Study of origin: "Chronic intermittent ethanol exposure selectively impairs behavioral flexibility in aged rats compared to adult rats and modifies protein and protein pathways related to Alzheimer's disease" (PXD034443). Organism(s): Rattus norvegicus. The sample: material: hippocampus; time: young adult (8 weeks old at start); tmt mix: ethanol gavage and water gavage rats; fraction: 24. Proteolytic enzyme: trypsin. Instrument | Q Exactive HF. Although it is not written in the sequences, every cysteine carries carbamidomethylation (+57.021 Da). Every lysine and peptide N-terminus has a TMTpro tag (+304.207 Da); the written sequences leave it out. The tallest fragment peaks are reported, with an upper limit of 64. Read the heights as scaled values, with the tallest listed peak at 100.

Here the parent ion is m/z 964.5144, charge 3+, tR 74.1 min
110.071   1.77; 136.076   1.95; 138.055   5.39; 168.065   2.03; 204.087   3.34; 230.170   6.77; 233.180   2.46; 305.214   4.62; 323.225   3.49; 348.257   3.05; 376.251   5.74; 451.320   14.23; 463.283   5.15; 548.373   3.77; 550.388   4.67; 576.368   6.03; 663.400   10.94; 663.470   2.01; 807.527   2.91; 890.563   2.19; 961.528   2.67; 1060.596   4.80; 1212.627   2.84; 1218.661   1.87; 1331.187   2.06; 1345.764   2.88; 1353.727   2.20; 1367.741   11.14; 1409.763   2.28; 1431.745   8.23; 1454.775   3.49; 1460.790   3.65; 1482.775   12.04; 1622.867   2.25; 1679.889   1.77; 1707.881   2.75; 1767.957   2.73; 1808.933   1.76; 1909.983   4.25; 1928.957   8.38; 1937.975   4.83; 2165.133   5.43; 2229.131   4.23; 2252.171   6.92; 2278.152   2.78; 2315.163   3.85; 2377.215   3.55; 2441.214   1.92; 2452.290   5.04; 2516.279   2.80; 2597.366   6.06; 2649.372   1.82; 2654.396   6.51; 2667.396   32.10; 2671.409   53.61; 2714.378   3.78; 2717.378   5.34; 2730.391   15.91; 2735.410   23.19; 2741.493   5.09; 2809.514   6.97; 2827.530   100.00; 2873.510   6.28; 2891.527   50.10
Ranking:
  ASISPSNVSALEPQTEM[Oxidation]GSIVK + a sodium ion in place of a proton (+21.982 Da) (site open) | 90%
Protein: Reticulon-4 (Rtn4, Q9JK11)
Taxon: Rattus norvegicus
Observed mass: 2890.521 Da
Fragment matches: y1+ = 451.320 | y2+ = 550.388 | y3+ = 663.470 | y5+ = 807.527 | y10+ = 1409.763 | y18+ = 2229.131 | y21+ = 2516.279 | b1+ = 376.251 | b2+ = 463.283 | b3+ = 576.368 | b4+ = 663.400 | b7+ = 961.528 | b8+ = 1060.596 | b10+ = 1218.661 | b12+ = 1482.775 | b14+ = 1707.881 | b15+ = 1808.933 | b16+ = 1937.975 | b21+ = 2441.214 | y6-CH4SO+ = 890.563 | y10-CH4SO+ = 1345.764 | y18-CH4SO+ = 2165.133 | y19-CH4SO+ = 2252.171 | y21-CH4SO+ = 2452.290 | b20-CH4SO+ = 2278.152 | b21-CH4SO+ = 2377.215 | a1+ = 348.257 | a3+ = 548.373 | a12+ = 1454.775 | a14+ = 1679.889 | a16+ = 1909.983 | precursor+ = 2891.527 | tag ion = 305.214